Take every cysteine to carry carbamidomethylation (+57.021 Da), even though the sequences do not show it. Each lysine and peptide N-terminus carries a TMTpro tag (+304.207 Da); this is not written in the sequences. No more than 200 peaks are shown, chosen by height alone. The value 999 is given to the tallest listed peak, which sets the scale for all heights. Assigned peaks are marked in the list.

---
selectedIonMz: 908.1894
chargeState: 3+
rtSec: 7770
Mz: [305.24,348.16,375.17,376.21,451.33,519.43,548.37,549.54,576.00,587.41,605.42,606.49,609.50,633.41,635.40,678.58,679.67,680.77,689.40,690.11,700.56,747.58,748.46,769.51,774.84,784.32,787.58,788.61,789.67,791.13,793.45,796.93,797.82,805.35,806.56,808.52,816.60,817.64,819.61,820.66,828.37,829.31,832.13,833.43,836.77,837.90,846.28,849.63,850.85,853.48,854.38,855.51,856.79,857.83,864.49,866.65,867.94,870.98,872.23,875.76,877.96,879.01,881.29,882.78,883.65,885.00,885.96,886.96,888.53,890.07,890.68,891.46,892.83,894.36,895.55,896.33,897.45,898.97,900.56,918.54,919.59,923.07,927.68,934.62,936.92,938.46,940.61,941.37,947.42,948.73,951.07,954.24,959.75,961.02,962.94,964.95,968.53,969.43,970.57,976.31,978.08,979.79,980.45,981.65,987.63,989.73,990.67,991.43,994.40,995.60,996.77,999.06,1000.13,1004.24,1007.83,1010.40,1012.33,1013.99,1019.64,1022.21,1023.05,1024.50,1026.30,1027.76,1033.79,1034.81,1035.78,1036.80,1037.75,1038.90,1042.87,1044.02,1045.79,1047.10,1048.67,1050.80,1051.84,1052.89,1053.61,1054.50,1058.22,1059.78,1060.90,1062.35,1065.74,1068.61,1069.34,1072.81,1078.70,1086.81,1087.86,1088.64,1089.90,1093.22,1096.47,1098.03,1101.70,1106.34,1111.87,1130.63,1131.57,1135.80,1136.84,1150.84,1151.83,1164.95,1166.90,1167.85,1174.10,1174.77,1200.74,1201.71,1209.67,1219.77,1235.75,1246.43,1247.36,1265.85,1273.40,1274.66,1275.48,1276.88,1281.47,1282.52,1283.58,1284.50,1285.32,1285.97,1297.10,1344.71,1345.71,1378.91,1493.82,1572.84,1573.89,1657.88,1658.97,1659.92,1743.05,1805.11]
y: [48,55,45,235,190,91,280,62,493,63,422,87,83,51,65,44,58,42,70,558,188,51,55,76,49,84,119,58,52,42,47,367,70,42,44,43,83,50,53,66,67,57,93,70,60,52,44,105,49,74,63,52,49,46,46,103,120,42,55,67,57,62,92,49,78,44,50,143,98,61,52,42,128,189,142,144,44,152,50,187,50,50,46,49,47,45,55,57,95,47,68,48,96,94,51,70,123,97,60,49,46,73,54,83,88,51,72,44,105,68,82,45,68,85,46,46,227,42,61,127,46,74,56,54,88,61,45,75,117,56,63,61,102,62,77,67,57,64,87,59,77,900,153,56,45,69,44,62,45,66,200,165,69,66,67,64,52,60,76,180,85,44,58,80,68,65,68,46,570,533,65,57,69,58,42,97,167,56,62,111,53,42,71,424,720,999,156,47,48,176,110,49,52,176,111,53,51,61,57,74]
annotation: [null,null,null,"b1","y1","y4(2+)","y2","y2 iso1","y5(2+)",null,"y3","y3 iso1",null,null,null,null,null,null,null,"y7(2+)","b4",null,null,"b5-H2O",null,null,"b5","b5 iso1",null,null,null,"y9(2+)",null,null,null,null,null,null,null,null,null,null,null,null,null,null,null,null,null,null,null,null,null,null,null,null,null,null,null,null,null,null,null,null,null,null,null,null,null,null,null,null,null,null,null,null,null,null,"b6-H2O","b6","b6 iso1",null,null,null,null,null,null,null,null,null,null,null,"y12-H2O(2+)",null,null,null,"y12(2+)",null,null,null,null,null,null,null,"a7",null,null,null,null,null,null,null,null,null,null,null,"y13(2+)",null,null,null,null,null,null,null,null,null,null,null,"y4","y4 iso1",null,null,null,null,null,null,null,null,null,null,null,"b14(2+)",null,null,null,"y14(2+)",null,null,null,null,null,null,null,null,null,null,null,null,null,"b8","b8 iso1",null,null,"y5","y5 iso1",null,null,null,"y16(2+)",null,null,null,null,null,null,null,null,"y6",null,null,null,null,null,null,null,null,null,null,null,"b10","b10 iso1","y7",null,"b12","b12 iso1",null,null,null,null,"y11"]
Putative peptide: APNISMPDVDLN[Deamidated]LKGPK (98%)
Calculated monoisotopic mass: 2721.5557 Da
Error: -3.4 ppm
Explained intensity: 34%
Bonds covered: 13 of 16
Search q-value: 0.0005
Protein match: Neuroblast differentiation-associated protein AHNAK (AHNAK, Q09666)
Organism: Homo sapiens
Order taken from the database: P2-N3, P7-D8, V9-D10

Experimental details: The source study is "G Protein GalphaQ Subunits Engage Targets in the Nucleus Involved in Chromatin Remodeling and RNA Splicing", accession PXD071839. The material is from Homo sapiens. The proteins underwent trypsin digestion. Mass spectrometer Orbitrap Fusion, fragmentation CID. Fragment masses are of low resolution, good to about 0.5 m/z.